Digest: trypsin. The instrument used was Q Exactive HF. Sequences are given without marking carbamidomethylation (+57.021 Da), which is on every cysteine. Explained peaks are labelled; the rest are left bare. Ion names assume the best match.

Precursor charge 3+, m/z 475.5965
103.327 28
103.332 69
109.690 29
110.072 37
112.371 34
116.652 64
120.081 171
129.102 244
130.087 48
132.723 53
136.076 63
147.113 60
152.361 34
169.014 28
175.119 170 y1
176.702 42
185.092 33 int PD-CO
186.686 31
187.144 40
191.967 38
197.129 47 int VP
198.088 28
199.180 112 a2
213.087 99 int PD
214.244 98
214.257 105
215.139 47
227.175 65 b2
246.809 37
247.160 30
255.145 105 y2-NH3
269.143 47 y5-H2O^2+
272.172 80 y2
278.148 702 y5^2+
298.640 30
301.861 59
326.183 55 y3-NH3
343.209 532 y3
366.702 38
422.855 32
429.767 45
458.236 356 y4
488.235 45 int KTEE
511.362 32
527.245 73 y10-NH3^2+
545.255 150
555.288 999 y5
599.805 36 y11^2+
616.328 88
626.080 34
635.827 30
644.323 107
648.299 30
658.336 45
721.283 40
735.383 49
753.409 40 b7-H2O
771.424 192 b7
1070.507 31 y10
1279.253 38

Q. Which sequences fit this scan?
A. LIKTEEGVPDAPR, secure, 99%

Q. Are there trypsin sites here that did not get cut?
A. The count is 1, after K3.